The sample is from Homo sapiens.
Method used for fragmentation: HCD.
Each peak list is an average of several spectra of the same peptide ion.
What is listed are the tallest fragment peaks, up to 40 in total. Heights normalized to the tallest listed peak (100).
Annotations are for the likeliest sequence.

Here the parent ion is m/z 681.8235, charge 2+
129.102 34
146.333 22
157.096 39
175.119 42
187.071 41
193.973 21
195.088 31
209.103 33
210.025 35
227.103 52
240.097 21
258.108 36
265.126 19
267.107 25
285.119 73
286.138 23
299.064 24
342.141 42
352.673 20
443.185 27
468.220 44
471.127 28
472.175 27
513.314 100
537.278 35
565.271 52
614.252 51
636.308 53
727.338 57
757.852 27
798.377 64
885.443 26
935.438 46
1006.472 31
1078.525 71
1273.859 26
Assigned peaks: 285.119 = y2, 342.141 = y3, 443.185 = y4, 614.252 = y6, 727.338 = y7, 798.377 = y8, 935.438 = y9, 468.220 = y9^2, 1006.472 = y10, 157.096 = b2, 286.138 = b3, 565.271 = b6, 636.308 = b7, 1078.525 = b12, 267.107 = y2-H2O, 129.102 = a2, 537.278 = a6, 187.071 = internal-GE, 195.088 = internal-GH, 209.103 = internal-AH, 240.097 = internal-GEA-H2O, 258.108 = internal-GEA
Candidates: {"VGEAAHALGNTGHE": "confident"}
Modifications: none | Share of listed intensity explained: 66% | From protein: Dermokine (DMKN, Q6E0U4) | Protein positions: 99-112 | Order not fixed by the main ion series: V1-G2, G9-N10, H13-E14